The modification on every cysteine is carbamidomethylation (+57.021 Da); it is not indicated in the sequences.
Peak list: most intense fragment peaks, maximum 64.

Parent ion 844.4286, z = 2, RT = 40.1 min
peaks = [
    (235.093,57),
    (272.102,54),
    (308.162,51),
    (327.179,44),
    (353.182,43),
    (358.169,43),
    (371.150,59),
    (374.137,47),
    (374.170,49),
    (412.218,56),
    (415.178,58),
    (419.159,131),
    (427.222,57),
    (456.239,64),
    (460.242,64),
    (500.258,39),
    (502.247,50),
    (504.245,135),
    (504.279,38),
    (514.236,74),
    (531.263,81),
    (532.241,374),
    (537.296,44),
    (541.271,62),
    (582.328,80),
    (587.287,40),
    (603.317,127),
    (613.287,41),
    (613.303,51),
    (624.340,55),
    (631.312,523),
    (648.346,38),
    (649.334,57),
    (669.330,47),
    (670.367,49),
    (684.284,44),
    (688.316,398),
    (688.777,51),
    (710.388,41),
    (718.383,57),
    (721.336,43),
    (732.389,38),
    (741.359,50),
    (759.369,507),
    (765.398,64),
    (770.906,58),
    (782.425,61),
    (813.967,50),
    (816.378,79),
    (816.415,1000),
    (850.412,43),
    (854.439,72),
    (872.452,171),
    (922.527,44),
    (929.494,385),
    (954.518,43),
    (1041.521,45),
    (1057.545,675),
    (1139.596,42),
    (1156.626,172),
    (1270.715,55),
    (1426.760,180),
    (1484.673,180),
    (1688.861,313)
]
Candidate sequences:
#1 TGMELVQIKPGEGISE, high
Mods: none | Monoisotopic mass: 1686.8498 Da | Error: -4.3 ppm | Intensity explained: 68% | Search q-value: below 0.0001 | Protein: NADH-quinone oxidoreductase subunit J (nuoJ, A0A0H3C9B2)
Fragment ions: 235.093 -> y2, 688.316 -> y7, 816.415 -> y8, 929.494 -> y9, 1057.545 -> y10, 1156.626 -> y11, 765.398 -> y14 2+, 419.159 -> b4, 532.241 -> b5, 631.312 -> b6, 759.369 -> b7, 872.452 -> b8, 770.906 -> b15 2+, 456.239 -> y9-H2O 2+, 1139.596 -> y11-NH3, 272.102 -> b3-H2O, 514.236 -> b5-H2O, 613.303 -> b6-H2O, 741.359 -> b7-H2O, 854.439 -> b8-H2O, 718.383 -> b14-H2O 2+, 504.245 -> a5, 603.317 -> a6, 412.218 -> int KPGE

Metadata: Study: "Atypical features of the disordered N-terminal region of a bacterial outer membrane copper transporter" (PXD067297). The sample was sourced from Caulobacter vibrioides NA1000. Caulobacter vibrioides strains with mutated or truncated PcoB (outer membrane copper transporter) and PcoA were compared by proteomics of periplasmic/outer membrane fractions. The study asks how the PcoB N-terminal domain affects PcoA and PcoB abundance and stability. Sample details: strain: NA1000; medium: PYE. The protease here was trypsin. Measured on timsTOF Pro.